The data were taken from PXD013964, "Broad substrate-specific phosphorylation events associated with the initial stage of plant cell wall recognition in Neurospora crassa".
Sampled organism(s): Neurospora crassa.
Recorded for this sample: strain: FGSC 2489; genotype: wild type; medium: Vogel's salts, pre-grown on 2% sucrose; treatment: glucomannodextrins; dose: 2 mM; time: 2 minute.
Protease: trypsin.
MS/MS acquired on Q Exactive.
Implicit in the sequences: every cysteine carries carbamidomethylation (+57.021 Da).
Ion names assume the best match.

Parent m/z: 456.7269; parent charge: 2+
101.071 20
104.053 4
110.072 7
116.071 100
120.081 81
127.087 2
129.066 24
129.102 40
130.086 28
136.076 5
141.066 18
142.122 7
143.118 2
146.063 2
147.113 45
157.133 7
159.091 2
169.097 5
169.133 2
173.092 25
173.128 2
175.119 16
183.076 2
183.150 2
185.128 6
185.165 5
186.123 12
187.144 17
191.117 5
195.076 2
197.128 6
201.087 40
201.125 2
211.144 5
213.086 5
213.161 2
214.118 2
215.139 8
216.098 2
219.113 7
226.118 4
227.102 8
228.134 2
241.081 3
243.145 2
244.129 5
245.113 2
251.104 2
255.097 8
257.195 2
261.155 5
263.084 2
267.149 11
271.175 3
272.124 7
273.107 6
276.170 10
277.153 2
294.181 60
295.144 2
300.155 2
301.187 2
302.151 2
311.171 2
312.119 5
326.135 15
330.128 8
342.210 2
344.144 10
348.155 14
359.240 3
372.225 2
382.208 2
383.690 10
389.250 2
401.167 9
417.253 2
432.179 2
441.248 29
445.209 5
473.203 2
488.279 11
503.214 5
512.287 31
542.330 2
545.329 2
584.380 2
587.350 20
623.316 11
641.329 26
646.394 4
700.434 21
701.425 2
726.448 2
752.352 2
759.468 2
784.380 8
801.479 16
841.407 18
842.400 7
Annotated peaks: 147.113 y1, 294.181 y2, 441.248 y3, 512.287 y4, 641.329 y5, 784.380 y6, 841.407 y7, 129.066 b2, 272.124 b3, 401.167 b4, 129.102 y1-H2O, 130.086 y1-NH3, 276.170 y2-H2O, 277.153 y2-NH3, 623.316 y5-H2O, 383.690 y6-H2O 2+, 101.071 a2, 244.129 a3, 312.119 internal GE(me)E-H2O, 326.135 internal E(me)EA-H2O, 330.128 internal GE(me)E, 344.144 internal E(me)EA, 348.155 internal EAF, 120.081 imm F
Candidate: AGE(me)EAFFK
Confidence: high, 90%
PTMs: methylation on E3 | Mass error: +0.4 ppm | Explained intensity: 50% | Backbone bonds with an ion: 7 of 7 | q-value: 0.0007 | Protein match: 60S ribosomal protein L6 (NCU02707, Q7SH22) | Location: 139-146 | Precursor neutral mass: 911.439 Da | Order not fixed by the main ion series: none